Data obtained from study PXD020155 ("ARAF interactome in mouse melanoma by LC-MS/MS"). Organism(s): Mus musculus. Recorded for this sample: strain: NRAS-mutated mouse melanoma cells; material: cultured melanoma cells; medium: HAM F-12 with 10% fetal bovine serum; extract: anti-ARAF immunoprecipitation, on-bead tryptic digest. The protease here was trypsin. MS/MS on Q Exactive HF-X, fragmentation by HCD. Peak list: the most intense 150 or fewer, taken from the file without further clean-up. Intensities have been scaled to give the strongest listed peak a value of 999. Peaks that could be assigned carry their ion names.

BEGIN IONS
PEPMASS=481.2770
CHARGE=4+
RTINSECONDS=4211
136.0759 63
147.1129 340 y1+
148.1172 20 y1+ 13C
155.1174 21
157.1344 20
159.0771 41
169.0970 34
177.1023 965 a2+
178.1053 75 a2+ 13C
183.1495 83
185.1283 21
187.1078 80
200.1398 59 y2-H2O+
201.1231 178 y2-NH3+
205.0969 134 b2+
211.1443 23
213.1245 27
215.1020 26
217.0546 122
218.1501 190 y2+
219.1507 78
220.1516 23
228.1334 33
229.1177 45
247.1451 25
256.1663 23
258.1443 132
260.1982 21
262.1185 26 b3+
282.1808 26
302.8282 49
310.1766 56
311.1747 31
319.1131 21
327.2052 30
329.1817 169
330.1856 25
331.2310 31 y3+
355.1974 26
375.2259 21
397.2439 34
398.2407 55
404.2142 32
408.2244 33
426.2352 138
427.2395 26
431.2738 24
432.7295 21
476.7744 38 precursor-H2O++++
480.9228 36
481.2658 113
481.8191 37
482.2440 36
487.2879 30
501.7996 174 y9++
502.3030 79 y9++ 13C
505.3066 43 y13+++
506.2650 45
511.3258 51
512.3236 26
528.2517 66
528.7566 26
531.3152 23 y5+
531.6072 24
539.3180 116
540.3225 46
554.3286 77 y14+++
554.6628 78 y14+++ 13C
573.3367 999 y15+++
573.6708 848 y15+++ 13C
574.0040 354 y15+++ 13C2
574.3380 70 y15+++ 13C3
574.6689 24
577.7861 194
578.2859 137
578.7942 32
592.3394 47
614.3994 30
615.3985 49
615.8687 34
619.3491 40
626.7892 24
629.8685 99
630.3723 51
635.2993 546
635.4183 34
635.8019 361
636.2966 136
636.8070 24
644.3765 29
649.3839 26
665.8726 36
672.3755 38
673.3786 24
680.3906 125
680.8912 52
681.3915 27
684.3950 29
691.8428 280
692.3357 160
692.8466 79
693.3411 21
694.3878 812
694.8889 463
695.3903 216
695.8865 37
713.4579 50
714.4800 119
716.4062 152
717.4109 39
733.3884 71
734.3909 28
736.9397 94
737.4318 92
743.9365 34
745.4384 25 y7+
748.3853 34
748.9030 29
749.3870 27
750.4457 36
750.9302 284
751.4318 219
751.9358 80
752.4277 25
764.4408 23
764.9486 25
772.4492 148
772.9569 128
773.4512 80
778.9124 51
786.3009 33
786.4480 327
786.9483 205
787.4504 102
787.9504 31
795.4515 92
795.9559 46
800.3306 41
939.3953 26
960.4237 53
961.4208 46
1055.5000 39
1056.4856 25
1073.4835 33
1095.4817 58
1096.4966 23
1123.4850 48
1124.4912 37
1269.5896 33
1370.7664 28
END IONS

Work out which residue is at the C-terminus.
Lysine, K.

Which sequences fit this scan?
GFGFIRLETRTLAEIAK
Confidence: near certain

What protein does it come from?
Non-POU domain-containing octamer-binding protein (Nono, Q99K48), residues 112 to 128.